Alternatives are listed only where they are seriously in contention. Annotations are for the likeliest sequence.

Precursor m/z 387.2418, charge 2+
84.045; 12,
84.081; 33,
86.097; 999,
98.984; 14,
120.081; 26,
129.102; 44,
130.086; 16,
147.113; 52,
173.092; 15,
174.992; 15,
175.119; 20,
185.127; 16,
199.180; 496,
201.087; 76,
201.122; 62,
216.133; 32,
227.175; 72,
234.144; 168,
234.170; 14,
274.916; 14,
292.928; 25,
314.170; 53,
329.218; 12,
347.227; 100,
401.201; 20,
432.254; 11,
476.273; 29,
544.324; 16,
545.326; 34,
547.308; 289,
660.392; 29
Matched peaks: 147.113 (y1) | 234.144 (y2) | 347.227 (y3) | 476.273 (y4) | 547.308 (y5) | 660.392 (y6) | 227.175 (b2) | 129.102 (y1-H2O) | 130.086 (y1-NH3) | 216.133 (y2-H2O) | 329.218 (y3-H2O) | 199.180 (a2) | 173.092 (internal AE-CO) | 185.127 (internal IA) | 201.087 (internal AE) | 201.122 (internal LS) | 314.170 (internal IAE) | 401.201 (internal AELS) | 84.045 (imm. E-H2O) | 84.081 (imm. K-NH3) | 86.097 (imm. L/I)
Plausible peptides:
1. LIAELSK: 0.99
Mods: none
Elemental formula: C35H64N8O11
Calculated monoisotopic mass: 772.4695 Da
Explained intensity: 93%
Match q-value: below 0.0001
Measured neutral mass: 772.469 Da
Order not fixed by the main ion series: none

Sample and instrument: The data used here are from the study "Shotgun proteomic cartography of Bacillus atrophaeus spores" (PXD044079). The sample material stems from Bacillus atrophaeus ATCC 9372. The sample: strain: ATCC 9372; material: spores; extract: SDS-PAGE single band, trypsin digest. The sample was digested using trypsin. Instrument: Q Exactive HF.